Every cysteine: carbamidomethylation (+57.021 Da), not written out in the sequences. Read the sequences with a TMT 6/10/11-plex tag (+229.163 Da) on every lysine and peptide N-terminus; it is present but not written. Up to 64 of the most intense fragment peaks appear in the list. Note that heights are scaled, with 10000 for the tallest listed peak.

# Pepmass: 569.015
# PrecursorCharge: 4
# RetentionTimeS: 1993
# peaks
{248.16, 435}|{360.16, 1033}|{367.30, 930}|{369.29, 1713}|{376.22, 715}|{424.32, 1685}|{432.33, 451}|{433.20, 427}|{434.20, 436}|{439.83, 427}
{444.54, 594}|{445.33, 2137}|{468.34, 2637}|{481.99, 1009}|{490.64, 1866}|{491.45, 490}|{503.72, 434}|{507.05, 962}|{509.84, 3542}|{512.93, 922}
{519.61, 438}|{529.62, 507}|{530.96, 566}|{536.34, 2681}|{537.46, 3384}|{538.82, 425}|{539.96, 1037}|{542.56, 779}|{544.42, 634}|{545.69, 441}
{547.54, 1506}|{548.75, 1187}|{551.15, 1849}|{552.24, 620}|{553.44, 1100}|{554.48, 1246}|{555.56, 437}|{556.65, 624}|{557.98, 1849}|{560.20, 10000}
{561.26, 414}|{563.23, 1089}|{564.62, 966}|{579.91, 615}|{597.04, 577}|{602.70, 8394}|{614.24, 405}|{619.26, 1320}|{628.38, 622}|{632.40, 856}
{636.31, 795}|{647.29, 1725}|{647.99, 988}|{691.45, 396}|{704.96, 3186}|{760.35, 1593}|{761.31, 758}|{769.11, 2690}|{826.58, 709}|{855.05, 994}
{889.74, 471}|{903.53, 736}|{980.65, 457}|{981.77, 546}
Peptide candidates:
1) HTPGDQDCDELGRETGTR (confident)
Modified residues: only the fixed ones; Molecular formula: C87[13C]4H146N29[15N]O36S; Observed mass: 2272.031 Da; Order taken from the database: C8-D9, L11-R13, T15-R18
Peaks accounted for:
| m/z | ion |
|---|---|
| 602.70 | y16+++ |
| 509.84 | y9++ |
| 537.46 | a3 |
| 704.96 | y12++ |
| 769.11 | y13++ or b12-H2O++ |
| 468.34 | b2 |
| 445.33 | y8++ |
| 490.64 | b7++ |
| 647.29 | y11++ |
| 369.29 | b5++ |
| 619.26 | b9-H2O++ |
| 563.23 | y5 |
| 360.16 | y6++ or b5-H2O++ |
| 855.05 | y15++ |
| 367.30 | b1 |
| 903.53 | y16++ |
| 826.58 | y14++ |
| 628.38 | b9++ |
| 980.65 | b7 |
| 434.20 | y4 |

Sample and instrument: Taxon: Homo sapiens. Protease: trypsin. Fragmentation: CID; instrument: Orbitrap Fusion Lumos. MS2 resolution: low (0.5 m/z tolerance).